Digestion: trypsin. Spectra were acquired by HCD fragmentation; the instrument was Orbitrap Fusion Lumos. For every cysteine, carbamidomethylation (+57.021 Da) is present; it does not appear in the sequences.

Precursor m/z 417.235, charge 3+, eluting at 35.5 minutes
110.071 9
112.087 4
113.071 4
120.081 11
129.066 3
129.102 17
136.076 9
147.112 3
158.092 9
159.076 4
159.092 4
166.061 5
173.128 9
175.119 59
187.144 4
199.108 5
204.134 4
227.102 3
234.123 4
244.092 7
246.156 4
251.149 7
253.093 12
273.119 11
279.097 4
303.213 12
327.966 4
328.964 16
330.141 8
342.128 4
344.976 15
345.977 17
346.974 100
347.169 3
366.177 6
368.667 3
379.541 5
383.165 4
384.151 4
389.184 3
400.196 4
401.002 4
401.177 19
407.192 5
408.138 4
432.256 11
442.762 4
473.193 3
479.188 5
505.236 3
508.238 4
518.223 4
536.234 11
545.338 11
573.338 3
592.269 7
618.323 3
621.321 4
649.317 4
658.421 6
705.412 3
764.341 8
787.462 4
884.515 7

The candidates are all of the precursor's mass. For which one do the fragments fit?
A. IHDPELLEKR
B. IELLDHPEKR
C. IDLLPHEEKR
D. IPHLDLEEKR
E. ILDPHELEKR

Option A. Matched b and y ion counts: 11 for A, 3 for B, 3 for C, 3 for D and 4 for E.

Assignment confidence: 0.99
Peak annotations: 175.12 y1, 303.21 y2, 432.26 y3, 545.34 y4, 658.42 y5, 787.46 y6, 884.52 y7, 442.76 y7^2, 379.54 y9^3, 251.15 b2, 366.18 b3, 592.27 b5, 158.09 y1-NH3, 342.13 internal DPE, 479.19 internal HDPE, 110.07 immonium H, 112.09 immonium R-NH3